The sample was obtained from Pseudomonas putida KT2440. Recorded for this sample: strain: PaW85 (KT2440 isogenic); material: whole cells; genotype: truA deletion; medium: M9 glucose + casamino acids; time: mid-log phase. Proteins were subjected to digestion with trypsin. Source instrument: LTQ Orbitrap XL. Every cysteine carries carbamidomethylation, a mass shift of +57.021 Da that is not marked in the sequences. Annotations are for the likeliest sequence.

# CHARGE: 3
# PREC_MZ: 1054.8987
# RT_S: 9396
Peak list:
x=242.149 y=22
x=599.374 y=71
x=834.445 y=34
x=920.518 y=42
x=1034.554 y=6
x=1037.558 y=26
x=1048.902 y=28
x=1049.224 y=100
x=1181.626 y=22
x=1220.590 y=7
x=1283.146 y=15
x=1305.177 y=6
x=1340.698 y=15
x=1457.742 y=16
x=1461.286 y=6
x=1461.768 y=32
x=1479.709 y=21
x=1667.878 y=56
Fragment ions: y5 at 599.374, y8 at 920.518, y9 at 1034.554, y10 at 1181.626, y12 at 1457.742, y14 at 1667.878, y14++ at 834.445, y26++ at 1461.286, b2 at 242.149, b10-NH3 at 1037.558, prec-H2O+++ at 1048.902, prec-NH3+++ at 1049.224
Peptide: QILEASGQKVPESKPIFEFNPSHPLIEK
Assignment confidence: highly likely
Modifications: none
Molecular formula: C145H228N36O43
Theoretical neutral mass: 3161.6761 Da
Observed mass: 3161.674 Da